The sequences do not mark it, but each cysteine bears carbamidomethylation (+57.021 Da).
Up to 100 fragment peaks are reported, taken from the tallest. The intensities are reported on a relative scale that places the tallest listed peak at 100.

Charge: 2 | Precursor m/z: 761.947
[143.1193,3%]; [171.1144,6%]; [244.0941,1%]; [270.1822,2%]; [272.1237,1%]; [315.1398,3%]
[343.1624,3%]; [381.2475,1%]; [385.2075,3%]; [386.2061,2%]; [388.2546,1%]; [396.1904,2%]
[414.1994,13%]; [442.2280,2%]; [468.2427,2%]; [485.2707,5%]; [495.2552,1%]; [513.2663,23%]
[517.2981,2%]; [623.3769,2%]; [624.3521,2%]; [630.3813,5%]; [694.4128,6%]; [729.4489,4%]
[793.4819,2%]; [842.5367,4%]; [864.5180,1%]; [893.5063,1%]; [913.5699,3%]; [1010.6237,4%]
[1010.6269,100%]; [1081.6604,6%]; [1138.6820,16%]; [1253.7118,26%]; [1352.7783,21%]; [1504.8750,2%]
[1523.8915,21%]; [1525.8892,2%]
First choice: AVVDGAPALVLEAVAK (99%)
Modified residues: none; Elemental formula: C69H119N17O21; Explained intensity: 48%; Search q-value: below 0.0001; Neutral mass: 1521.879 Da
Fragment matches:
| m/z | ion |
|---|---|
| 1253.7118 | y13 |
| 513.2663 | b6 |
| 1352.7783 | y14 |
| 1138.6820 | y12 |
| 171.1144 | b2 |
| 1081.6604 | y11 |
| 630.3813 | y6 |
| 485.2707 | a6 |
| 729.4489 | y7 |
| 1010.6237 | y10 |
| 842.5367 | y8 |
| 343.1624 | internal VDGA |
| 143.1193 | a2 |
| 913.5699 | y9 |
| 385.2075 | b4 |
| 442.2280 | b5 |
| 270.1822 | b3 |
| 517.2981 | y5 |
| 623.3769 | internal PALVLE |
| 381.2475 | internal PALV |
| 272.1237 | internal VDG |
| 388.2546 | y4 |
| 244.0941 | internal DGA |
| 495.2552 | b6-H2O |
| 893.5063 | b10 |

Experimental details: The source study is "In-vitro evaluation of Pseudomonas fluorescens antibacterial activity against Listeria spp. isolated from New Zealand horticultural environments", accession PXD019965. The sample analysed here came from Pseudomonas fluorescens. Experimental condition: material: cells; medium: BHI broth; time: 24 h growth; extract: whole-cell lysate, tryptic digest. Protease used: trypsin. The instrument used was TripleTOF 6600.